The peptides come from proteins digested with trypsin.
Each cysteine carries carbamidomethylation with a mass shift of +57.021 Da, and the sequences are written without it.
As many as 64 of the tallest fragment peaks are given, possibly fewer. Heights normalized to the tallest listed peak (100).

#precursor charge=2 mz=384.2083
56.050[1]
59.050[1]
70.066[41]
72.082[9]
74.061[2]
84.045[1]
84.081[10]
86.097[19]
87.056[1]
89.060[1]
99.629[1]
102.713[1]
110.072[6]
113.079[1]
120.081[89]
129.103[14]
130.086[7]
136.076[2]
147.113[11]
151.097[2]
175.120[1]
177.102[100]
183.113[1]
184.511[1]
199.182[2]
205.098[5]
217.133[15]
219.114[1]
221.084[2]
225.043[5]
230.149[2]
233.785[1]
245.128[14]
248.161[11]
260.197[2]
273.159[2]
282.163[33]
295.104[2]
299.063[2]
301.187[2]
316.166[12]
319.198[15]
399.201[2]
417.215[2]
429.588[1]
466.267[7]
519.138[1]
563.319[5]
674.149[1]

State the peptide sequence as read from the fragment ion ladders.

The 2+ precursor ion, m/z 384.2083, has neutral mass 766.402 Da.

Reading the y ions from the C-terminus, with water plus a proton (19.018) as the start:
y1 147.113: +128.095 = K
y2 248.161: +101.048 = T
y3 319.198: +71.037 = A
y4 466.267: +147.069 = F
y5 563.319: +97.052 = P
Difference between MH+ and the last y ion: 204.09 = a mass that would fit F + G

So far the sequence reads {204.09}PFATK, with masses in place of the unread parts.

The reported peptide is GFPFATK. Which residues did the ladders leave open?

The gap of 204.09 is GF, calculated 204.090.
Calculated mass 766.401 Da; observed 766.402 Da.

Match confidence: 0.99
Peak annotations:
* 147.113 = y1
* 248.161 = y2
* 319.198 = y3
* 466.267 = y4
* 563.319 = y5
* 282.163 = y5^2
* 205.098 = b2
* 129.103 = y1-H2O
* 130.086 = y1-NH3
* 230.149 = y2-H2O
* 301.187 = y3-H2O
* 273.159 = y5-H2O^2
* 177.102 = a2
* 217.133 = int. FP-CO
* 219.114 = int. FA
* 245.128 = int. FP
* 316.166 = int. PFA
* 417.215 = int. PFAT
* 70.066 = Imm-P
* 74.061 = Imm-T
* 84.081 = Imm-K-NH3
* 120.081 = Imm-F